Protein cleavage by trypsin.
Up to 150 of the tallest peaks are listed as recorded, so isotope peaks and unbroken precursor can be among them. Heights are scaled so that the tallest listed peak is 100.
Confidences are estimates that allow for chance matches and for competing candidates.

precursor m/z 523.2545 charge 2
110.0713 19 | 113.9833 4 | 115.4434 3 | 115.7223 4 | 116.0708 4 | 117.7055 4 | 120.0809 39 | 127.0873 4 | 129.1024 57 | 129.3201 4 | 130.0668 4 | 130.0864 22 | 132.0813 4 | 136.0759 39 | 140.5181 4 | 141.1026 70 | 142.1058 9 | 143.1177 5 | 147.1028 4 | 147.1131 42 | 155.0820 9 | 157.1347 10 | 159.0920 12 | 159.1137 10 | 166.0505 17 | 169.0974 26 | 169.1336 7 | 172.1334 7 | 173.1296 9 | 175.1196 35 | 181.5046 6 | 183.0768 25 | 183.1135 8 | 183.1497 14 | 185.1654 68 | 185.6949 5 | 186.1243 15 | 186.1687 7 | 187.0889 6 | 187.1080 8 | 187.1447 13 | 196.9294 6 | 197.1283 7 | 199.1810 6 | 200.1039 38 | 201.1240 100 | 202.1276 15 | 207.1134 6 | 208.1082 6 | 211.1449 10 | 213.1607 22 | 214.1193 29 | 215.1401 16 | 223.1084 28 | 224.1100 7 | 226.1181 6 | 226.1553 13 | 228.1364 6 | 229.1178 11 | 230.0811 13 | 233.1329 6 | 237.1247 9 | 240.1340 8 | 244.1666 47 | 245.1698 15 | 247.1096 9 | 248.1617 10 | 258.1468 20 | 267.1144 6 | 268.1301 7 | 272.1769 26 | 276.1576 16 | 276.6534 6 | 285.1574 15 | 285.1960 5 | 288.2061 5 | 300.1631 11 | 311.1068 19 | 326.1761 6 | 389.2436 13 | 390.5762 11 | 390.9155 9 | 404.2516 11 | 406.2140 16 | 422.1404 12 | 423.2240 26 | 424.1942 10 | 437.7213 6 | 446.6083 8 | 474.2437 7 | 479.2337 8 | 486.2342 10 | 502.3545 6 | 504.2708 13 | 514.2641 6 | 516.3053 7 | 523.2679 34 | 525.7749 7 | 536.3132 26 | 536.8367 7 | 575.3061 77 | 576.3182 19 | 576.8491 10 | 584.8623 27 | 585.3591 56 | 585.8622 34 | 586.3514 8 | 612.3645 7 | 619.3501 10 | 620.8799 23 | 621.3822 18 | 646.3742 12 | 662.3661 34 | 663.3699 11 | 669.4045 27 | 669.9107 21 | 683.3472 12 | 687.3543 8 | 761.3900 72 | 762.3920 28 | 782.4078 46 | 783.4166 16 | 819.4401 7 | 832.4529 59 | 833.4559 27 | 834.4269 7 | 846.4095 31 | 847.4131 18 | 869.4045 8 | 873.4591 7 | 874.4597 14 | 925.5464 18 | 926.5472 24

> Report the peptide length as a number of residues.
The peptide has 8 residues.

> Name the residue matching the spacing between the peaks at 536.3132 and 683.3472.
Measured gap 147.0340 versus residue mass 147.0354: a match to methionine (M) with oxidation.

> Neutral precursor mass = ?
(m/z − 1.00728) × 2 = 1044.494 Da.

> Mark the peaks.
y1 at 147.1131, y2 at 276.1576, y3 at 423.2240, y4 at 536.3132, y5 at 683.3472, y6 at 846.4095, b2 at 200.1039, y1-H2O at 129.1024, y1-NH3 at 130.0864, y2-H2O at 258.1468, y5-CH4SO at 619.3501, y6-CH4SO at 782.4078, b2-NH3 at 183.0768, immonium F at 120.0809, immonium Y at 136.0759, y6-CH4SO iso1 at 783.4166, y6 iso1 at 847.4131

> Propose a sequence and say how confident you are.
AQYM(+15.99)IFEK (prob. 0.99)

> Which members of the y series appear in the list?
y1, y2, y3, y4, y5 and y6.

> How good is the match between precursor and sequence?
The mass error is -0.5 ppm, as the calculated m/z is 523.2548.